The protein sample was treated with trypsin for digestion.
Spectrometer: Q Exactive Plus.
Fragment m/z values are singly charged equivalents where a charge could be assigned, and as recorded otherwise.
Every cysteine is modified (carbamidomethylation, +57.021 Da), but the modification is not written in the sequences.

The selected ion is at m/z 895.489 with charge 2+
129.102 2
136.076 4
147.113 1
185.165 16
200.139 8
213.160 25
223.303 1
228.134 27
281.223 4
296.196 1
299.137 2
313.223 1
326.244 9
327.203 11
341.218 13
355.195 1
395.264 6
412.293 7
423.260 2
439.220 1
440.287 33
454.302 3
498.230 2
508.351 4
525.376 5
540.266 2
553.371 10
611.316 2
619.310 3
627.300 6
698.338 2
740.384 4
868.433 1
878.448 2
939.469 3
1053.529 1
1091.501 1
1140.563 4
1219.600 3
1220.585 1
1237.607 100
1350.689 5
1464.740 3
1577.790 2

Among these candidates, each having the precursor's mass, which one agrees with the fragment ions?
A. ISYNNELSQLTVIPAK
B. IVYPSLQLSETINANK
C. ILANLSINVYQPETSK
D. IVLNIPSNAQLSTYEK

IVLNIPSNAQLSTYEK, listed as D.

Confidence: almost certain, 99%
Fragment ions:
129.102	y1-H2O
136.076	imm(Y)
147.113	y1
185.165	a2
200.139	int. LN-CO
213.160	b2
228.134	int. LN
299.137	int. PSN
326.244	b3
327.203	int. VLN
341.218	int. LNI
412.293	a4
423.260	b4-NH3
439.220	y3
440.287	b4
498.230	int. PSNAQ
525.376	a5
540.266	y4
553.371	b5
611.316	int. PSNAQL
619.310	y11 2+
627.300	y5
740.384	y6
868.433	y7
939.469	y8
1053.529	y9
1140.563	y10
1219.600	y11-H2O
1220.585	y11-NH3
1237.607	y11
1350.689	y12
1464.740	y13